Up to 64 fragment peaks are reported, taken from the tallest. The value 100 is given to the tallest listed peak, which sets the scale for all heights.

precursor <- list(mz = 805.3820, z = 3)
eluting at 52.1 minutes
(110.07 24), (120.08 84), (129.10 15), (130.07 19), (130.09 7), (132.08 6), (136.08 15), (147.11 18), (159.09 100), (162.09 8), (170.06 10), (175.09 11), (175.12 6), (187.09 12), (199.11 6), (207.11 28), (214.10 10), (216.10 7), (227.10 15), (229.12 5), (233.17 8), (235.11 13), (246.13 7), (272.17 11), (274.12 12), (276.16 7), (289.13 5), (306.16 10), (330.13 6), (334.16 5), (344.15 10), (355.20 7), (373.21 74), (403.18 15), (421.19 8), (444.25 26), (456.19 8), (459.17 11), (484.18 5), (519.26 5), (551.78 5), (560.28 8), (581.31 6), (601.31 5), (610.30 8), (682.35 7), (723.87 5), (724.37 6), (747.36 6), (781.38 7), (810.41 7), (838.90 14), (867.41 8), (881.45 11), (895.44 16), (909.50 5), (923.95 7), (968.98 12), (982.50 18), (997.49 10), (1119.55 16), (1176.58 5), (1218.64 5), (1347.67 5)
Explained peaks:
y1+	147.11
y2+	276.16
y3+	373.21
y4+	444.25
y5+	581.31
y6+	682.35
y7+	810.41
y8+	881.45
y9+	982.50
y10+	1119.55
y10++	560.28
y11+	1218.64
y12+	1347.67
y13++	723.87
y14++	781.38
y15++	867.41
y16++	923.95
y17++	997.49
b2+	235.11
b3+	421.19
y1-H2O+	129.10
y1-NH3+	130.09
y2-NH3++	130.07
y3-H2O+	355.20
y11-NH3++	601.31
b3-H2O+	403.18
a2+	207.11
internal-PE-CO	199.11
internal-PE	227.10
internal-VE	229.12
internal-SW-CO	246.13
internal-SW	274.12
internal-WF-CO	306.16
internal-WF	334.16
internal-DVE	344.15
imm(H)	110.07
imm(F)	120.08
imm(W)	159.09
y13++ isotope	724.37
Candidates, best first: {"FSWFID[Carbamidomethyl]DVEVHTAQTHAPEK": "30%", "FSWFIDD[Carbamidomethyl]VEVHTAQTHAPEK": "5%"}
These differ only in where the modification sits.
Neutral mass: 2413.124 Da

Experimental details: Sample species: Homo sapiens. The digest was prepared with trypsin. MS/MS on Q Exactive, fragmentation by HCD.